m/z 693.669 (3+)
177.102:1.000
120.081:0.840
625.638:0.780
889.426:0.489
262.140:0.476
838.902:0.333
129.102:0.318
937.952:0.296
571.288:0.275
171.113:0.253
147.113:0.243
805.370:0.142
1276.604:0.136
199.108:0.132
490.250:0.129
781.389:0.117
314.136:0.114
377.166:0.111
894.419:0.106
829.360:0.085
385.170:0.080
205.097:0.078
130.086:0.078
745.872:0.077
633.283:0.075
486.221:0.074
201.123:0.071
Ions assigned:
mz,ion
177.102,a2
120.081,Imm-F
625.638,y16 3+
889.426,y15 2+
262.140,y2
838.902,y14 2+
129.102,y1-H2O
937.952,y16 2+
171.113,int(PT-CO)
147.113,y1
805.370,y6
1276.604,y10
199.108,int(PT)
490.250,y4
781.389,y13 2+
314.136,int(PTD)
377.166,y3
385.170,int(PTDA)
205.097,b2
130.086,y1-NH3
745.872,y12 2+
486.221,int(PTDAT)
Candidate: GFPTDATLDDIKEWLDDK [high, 99%]
PTMs: none
Calculated mass: 2077.9844 Da
Intensity explained: 91%
Bond coverage: 11 of 17
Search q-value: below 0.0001

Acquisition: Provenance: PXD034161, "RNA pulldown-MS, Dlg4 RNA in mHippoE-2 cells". The specimen is from Mus musculus. The study seeks RNA-binding proteins that prefer m6A-modified RNA, using a biotinylated RNA bait from a known m6A site in the Dlg4 (PSD-95) mRNA 3'-UTR. Lysates of a mouse hippocampal cell line were pulled down with m6A-RNA, unmodified A-RNA or no RNA, and the eluates were compared by proteomics. The protease here was trypsin. What were the spectra measured on? Q Exactive HF.